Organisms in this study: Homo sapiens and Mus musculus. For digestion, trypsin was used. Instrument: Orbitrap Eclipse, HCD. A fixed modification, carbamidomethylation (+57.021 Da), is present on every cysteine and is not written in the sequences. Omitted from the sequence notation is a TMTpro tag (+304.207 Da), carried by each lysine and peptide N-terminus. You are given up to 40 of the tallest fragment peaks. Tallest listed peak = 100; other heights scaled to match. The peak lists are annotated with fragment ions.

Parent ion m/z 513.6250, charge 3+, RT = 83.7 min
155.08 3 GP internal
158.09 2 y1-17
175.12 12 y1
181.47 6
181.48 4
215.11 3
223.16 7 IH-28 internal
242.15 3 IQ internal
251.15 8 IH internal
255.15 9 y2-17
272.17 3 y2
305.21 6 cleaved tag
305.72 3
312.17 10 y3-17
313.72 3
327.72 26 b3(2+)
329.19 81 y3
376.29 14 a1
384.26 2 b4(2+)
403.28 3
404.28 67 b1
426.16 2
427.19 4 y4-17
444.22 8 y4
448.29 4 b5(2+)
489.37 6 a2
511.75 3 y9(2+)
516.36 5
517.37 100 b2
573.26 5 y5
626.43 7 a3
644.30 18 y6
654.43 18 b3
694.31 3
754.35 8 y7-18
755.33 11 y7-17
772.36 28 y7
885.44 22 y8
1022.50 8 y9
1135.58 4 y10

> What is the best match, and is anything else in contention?
VIHIQAEN(+0.98)GPR
Match confidence: confident, 99%
Other candidates: -

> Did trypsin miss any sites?
None present.

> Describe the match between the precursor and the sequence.
The theoretical value, m/z 513.6252, yields a relative error of -0.4 ppm.

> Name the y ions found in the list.
y1, y2, y3, y4, y5, y6, y7, y8, y9 and y10.